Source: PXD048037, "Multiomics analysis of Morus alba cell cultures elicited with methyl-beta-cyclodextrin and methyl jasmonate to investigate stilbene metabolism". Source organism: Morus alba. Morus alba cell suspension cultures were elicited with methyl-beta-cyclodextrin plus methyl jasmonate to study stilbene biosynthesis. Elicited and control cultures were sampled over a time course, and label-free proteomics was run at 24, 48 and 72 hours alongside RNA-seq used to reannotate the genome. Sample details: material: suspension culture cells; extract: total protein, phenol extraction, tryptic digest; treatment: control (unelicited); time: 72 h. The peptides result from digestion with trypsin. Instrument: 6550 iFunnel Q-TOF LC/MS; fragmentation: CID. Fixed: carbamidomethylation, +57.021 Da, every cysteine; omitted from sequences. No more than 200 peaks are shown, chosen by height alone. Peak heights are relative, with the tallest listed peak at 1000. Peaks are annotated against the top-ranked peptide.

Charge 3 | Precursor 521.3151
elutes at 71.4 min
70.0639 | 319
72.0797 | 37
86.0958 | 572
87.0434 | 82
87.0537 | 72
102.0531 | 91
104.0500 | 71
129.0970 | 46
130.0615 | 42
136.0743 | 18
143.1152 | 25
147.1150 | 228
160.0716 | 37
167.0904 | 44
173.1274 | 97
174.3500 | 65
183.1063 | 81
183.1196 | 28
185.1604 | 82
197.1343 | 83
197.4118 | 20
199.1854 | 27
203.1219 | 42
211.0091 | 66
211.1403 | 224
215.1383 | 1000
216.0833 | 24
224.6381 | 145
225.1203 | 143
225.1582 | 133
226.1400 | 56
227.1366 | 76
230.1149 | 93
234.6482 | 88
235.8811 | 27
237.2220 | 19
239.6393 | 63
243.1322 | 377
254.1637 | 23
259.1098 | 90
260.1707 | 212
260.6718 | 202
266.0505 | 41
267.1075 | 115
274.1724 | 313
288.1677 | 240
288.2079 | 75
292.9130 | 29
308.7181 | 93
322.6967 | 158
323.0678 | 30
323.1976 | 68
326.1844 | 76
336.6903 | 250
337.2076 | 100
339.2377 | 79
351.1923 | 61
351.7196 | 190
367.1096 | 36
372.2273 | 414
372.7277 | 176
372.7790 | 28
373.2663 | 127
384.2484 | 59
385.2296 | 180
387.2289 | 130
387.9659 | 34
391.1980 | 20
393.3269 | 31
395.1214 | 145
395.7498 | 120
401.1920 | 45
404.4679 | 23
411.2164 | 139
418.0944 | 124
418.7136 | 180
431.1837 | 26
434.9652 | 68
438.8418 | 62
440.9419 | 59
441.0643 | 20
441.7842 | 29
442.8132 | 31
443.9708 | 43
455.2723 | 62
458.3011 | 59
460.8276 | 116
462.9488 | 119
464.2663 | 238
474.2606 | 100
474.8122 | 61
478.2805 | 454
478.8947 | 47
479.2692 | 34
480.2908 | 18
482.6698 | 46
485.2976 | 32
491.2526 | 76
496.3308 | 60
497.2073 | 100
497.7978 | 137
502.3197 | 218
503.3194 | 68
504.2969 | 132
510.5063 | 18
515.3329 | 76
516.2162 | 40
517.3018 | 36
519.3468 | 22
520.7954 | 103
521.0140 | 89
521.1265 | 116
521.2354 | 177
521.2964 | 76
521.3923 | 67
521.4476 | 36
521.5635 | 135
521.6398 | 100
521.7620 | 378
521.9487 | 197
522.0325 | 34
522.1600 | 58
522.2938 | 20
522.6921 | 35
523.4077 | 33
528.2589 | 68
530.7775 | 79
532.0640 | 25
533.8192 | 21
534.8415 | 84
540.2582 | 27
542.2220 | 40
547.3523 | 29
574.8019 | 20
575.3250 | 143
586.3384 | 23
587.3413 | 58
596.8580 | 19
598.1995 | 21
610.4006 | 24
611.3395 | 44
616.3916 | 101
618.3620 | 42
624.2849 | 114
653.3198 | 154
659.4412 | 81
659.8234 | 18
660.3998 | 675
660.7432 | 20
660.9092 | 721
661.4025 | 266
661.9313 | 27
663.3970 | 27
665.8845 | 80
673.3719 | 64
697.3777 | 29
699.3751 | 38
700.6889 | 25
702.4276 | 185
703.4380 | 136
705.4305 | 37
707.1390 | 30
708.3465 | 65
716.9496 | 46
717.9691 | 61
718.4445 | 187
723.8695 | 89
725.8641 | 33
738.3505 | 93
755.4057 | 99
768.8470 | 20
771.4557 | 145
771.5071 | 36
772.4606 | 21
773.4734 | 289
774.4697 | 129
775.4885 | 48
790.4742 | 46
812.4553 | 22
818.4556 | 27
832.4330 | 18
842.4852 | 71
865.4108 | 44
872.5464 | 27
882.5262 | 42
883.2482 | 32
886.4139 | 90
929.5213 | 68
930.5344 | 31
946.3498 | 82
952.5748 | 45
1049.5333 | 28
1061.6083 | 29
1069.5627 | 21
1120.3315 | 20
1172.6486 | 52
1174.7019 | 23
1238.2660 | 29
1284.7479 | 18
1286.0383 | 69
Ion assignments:
- y1, 147.1150
- y4, 502.3197
- y6, 702.4276
- y6 2+, 351.7196
- y7, 773.4734
- y8, 872.5464
- y9 2+, 485.2976
- y10 2+, 533.8192
- y12 2+, 660.3998
- y13 2+, 716.9496
- b2, 243.1322
- b9 2+, 474.2606
- y9-NH3, 952.5748
- b2-H2O, 225.1203
- b4-H2O, 478.2805
- b4-H2O 2+, 239.6393
- b5-H2O, 575.3250
- b5-H2O 2+, 288.1677
- b6-NH3, 673.3719
- b6-H2O 2+, 336.6903
- b7-H2O, 771.4557
- b8-H2O, 842.4852
- b9-H2O, 929.5213
- a1, 102.0531
- a2, 215.1383
- int. LP, 211.1403
- P immonium, 70.0639
- V immonium, 72.0797
- L/I immonium, 86.0958
- y4 isotope, 503.3194
- b7-H2O isotope, 772.4606
- y7 isotope, 774.4697
Candidates:
1. ELPRPPVASLELIK, 0.99
Mods: none; Monoisotopic mass: 1560.9239 Da; Mass error: -0.3 ppm; Matched intensity: 34%; Backbone bonds with an ion: 10 of 13; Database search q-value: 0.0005; Source protein: Cell division cycle 5-like protein (L484_024515, W9RI03); Location: 541-554; Residues the ladder does not order: P3-R4, E11-I13